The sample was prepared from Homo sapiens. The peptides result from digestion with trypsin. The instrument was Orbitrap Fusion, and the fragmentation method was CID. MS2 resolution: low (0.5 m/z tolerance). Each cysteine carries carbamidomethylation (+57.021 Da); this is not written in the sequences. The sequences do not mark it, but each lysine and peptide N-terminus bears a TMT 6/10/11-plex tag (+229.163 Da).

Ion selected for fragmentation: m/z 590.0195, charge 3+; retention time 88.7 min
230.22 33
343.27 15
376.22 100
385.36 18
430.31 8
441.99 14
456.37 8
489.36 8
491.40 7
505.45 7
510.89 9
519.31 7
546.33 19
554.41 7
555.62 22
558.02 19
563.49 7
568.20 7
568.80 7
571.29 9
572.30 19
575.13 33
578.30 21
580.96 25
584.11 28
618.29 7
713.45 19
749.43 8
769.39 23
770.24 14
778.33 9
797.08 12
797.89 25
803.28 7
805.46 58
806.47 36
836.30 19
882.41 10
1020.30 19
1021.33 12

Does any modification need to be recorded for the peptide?
No, none to report.

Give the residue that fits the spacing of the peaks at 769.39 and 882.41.
Spacing 113.02 -> leucine or isoleucine (L/I), residue mass 113.08.

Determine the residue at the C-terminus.
Arginine, R.

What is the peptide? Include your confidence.
LLQQGLAQVEAGRR (0.99)

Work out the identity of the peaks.
y4^2	230.22
b1	343.27
b5^2	385.36
b2	456.37
y9-18^2	491.40
y5-17	571.29
y13^2	713.45
b5	769.39
b5 isotope	770.24
b13^2	797.89
b6	882.41

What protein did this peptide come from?
Neurosecretory protein VGF (VGF, O15240), residues 296 to 309.

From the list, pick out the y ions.
y4 and y13.